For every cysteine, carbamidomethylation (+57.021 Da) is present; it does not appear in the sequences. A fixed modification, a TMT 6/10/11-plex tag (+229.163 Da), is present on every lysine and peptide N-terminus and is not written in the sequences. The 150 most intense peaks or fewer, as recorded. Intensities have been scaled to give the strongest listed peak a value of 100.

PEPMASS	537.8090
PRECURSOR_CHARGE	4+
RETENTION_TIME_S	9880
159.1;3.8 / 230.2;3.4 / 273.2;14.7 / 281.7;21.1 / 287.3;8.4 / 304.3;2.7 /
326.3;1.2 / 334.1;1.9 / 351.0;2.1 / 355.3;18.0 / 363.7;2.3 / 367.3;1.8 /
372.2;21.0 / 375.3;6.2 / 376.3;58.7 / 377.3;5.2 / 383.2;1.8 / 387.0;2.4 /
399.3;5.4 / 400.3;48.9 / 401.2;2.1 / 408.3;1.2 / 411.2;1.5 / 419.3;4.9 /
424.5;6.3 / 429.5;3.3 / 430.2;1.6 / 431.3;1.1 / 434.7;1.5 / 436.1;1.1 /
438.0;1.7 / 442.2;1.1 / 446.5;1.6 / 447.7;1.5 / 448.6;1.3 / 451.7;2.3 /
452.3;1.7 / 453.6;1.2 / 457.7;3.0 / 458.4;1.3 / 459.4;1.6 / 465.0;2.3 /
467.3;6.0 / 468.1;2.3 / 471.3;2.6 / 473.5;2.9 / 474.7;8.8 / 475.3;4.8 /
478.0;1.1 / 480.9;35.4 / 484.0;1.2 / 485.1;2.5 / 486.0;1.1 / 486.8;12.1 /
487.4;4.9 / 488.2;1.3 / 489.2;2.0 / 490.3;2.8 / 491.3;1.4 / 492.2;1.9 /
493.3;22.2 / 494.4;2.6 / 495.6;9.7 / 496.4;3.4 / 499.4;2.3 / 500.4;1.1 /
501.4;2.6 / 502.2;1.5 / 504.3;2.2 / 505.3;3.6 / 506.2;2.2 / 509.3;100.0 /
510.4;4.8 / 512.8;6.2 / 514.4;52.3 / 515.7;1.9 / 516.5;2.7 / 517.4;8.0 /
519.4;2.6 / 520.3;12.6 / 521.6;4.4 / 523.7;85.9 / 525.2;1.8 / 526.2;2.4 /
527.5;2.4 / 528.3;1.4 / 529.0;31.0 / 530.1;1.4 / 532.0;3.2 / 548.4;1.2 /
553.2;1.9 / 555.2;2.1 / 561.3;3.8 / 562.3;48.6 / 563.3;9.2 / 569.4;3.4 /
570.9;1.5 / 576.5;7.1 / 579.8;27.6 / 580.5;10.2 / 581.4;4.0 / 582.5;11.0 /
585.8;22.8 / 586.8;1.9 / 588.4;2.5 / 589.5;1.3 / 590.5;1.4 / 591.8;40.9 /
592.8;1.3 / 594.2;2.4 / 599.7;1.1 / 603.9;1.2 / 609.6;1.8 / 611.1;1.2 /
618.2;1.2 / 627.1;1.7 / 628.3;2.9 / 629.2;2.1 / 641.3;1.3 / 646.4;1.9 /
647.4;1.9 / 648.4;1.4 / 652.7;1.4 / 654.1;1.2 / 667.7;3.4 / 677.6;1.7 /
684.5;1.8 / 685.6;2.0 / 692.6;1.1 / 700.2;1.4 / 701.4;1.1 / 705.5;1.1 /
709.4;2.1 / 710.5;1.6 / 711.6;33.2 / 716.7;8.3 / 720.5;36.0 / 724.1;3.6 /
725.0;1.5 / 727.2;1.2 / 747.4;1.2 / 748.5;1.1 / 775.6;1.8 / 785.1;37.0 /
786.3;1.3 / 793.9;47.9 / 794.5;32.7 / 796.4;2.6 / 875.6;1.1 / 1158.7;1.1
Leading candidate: THLPVHMLPPSFWK [confident]
Elemental formula: C98[13C]8H160N22[15N]2O21S
Precursor error: -2.4 ppm
Share of listed intensity explained: 46%
Bond coverage: 5 of 13
Observed mass: 2147.207 Da
Order taken from the database: T1-L8
Labelled peaks:
imm(W): 159.1
y2 2+: 281.7
y3 2+: 355.3
y1: 376.3
y1 isotope: 377.3
b11 3+: 480.9
b7-H2O 2+: 514.4
b7 2+ or y11 3+: 523.7
y2: 562.3
y2 isotope: 563.3
b8 2+: 579.8
b13-H2O 3+: 585.8
b13 3+: 591.8
y3: 709.4
b11-H2O 2+: 711.6
b11 2+: 720.5
b12 2+: 793.9
y4: 796.4

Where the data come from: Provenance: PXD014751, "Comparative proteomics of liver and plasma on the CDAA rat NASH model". The biological source of the sample is Rattus norvegicus. Recorded for this sample: strain: Han Wistar (RjHan:WI); time: 12 weeks on diet; diet: CDAA and CSAA animals mixed in one TMT plex. Cleavage enzyme: trypsin. The fragmentation method was CID, and the measurements were made on Orbitrap Fusion Lumos. Expect fragment mass errors of up to 0.5 m/z.